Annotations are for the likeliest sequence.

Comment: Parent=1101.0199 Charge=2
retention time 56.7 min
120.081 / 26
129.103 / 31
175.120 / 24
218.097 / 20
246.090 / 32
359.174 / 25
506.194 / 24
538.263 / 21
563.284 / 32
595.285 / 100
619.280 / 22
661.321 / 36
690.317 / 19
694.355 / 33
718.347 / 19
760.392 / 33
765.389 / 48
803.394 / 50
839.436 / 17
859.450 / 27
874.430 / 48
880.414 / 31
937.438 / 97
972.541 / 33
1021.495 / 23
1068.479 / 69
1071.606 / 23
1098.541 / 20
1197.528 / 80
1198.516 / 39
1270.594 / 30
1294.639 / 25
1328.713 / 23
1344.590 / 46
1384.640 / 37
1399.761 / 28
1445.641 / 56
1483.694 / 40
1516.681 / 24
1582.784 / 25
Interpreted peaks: y5 = 563.284, y7 +YI = 839.436, y10 +AGM = 1098.541, y12 +GD = 1270.594, y13 +N = 1384.640, y14 +V = 1483.694, y15 +V = 1582.784, b5 = 506.194, b6 +I = 619.280, b7 +V = 718.347, y1-H2O = 129.103, b14-H2O = 1344.590
Sequence: MTSGEIVVNGDAGMYIGVEMK
Confidence: 0.90
Formula: C93H153N23O32S3; Calculated monoisotopic mass: 2200.0214 Da; Matched intensity: 24%; Backbone bonds with an ion: 8 of 20; Source protein: Tungsten-containing formylmethanofuran dehydrogenase 2 subunit C (fwdC, P0CW43); Order taken from the database: M1-E5, G10-D11, A12-M14, Y15-I16, G17-K21
Likely co-fragmented peptide: KNMMNAIAFSSVMEQTATFEMGDAVGSFER [z=3] - y1 = 175.120, y4 = 538.263, y5 = 595.285, y6 = 694.355, y7 = 765.389, b7 = 803.394, b8 = 874.430, y9 = 937.438, b9 = 1021.495, y10 = 1068.479, y11 = 1197.528, b12 = 1294.639, y13 = 1445.641, y14 = 1516.681

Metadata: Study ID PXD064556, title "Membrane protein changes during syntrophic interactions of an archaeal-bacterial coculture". Species in the dataset: Nitratidesulfovibrio vulgaris str. Hildenborough and Methanococcus maripaludis S2. Experimental condition: treatment: monoculture; material: whole cells; medium: CCMA medium, anaerobic, 37 °C; time: stationary phase. Digest: trypsin. For these measurements the instrument was Orbitrap Exploris 480 and fragmentation was done by HCD.